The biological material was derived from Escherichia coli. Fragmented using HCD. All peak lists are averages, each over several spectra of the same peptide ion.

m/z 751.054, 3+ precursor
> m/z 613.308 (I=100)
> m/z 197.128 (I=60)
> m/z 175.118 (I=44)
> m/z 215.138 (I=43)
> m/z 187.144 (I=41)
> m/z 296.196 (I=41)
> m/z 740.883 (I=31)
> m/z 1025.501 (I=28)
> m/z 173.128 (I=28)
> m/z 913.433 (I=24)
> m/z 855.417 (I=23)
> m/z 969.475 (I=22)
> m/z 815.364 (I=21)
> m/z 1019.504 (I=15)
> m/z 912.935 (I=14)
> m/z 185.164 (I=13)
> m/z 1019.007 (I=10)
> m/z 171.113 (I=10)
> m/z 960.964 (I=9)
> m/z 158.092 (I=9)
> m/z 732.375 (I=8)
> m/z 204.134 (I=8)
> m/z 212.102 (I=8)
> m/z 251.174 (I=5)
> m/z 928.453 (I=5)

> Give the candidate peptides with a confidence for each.
ITVLDNDGNRKPISN(deam)GAFYR
Assignment confidence: firm

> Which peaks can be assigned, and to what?
158.09 = y1-NH3, 175.12 = y1, 187.14 = a2, 197.13 = b2-H2O, 215.14 = b2, 296.20 = b3-H2O, 613.31 = y5, 732.38 = y13-NH3++, 740.88 = y13++, 815.36 = y7, 855.42 = y15++, 912.94 = y16++, 913.43 = y16++ 13C, 928.45 = y8, 960.96 = y17-NH3++, 969.48 = y17++, 1019.01 = y18++, 1019.50 = y18++ 13C, 1025.50 = y9

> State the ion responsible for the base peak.
That peak, m/z 613.308, is y5: the last 5 residues (GAFYR), charge 1+.

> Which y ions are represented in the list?
y1, y5, y7, y8, y9, y13, y15, y16, y17 and y18.

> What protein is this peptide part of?
Uncharacterized protein YffS (yffS, P76550), residues 199 to 218.